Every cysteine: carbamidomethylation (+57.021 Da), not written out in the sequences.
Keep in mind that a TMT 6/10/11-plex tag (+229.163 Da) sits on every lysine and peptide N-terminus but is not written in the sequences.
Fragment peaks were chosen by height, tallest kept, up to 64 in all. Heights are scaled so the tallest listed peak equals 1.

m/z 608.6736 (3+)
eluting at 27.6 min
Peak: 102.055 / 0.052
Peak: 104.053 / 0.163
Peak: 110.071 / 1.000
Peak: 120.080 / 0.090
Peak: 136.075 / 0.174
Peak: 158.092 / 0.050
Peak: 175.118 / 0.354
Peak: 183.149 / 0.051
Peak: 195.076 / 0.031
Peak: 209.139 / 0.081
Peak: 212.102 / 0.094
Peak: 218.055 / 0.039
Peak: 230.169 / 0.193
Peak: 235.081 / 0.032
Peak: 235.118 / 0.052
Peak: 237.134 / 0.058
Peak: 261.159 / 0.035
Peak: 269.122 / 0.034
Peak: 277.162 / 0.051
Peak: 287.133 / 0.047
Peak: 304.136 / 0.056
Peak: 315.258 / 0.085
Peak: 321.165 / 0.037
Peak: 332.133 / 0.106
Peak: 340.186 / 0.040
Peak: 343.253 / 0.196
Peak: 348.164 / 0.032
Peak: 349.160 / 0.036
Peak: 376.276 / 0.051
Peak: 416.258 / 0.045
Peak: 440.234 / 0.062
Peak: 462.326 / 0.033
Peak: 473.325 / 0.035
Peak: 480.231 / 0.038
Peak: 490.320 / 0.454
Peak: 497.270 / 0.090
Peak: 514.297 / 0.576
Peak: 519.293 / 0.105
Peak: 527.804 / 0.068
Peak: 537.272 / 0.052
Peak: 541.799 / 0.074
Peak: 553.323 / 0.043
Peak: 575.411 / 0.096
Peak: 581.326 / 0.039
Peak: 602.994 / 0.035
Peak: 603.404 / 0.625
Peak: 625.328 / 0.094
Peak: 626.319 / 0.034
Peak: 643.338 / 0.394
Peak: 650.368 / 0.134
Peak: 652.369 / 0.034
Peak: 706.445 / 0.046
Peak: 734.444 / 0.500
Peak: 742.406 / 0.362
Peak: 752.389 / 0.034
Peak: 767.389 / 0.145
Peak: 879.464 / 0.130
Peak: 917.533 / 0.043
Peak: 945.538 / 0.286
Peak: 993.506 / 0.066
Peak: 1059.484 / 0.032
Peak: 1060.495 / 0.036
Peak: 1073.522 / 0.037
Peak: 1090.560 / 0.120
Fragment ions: {"175.118": "y1", "514.297": "y4", "643.338": "y5", "742.406": "y6", "879.464": "y7", "440.234": "y7^2", "993.506": "y8", "1090.560": "y9", "343.253": "b1", "490.320": "b2", "603.404": "b3", "734.444": "b4", "945.538": "b6", "541.799": "b7^2", "158.092": "y1-17", "287.133": "y2-17", "497.270": "y4-17", "625.328": "y5-18", "537.272": "y9-17^2", "315.258": "a1", "462.326": "a2", "575.411": "a3", "706.445": "a4", "602.994": "precursor-17^3", "209.139": "int HV-28", "212.102": "int PN", "237.134": "int HV", "261.159": "int FI", "340.186": "int EPL", "349.160": "int PNH", "102.055": "immonium E", "104.053": "immonium M", "110.071": "immonium H", "120.080": "immonium F", "230.169": "whole tag"}
Peptide call: IFIMPNHVEPLER, 99%
PTMs: only the fixed ones | Elemental formula: C81[13C]4H135N20[15N]O21S | Calculated monoisotopic mass: 1822.9967 Da | Precursor mass error: +1.3 ppm | Bond coverage: 10 of 12 | Protein: Serpin H1 (SERPINH1, P13731) | Location: 255-267 | Precursor neutral mass: 1822.999 Da | Specificity: one end was not made by the enzyme | Residues whose order the peaks leave open: P10-E12

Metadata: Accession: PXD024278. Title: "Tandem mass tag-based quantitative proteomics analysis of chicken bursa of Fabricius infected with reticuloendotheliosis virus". The analysed material came from Gallus gallus. The sample: strain: specific-pathogen-free chicken; material: bursa of Fabricius; fraction: 5. enzyme=trypsin. Fragmentation: HCD; instrument: Q Exactive Plus.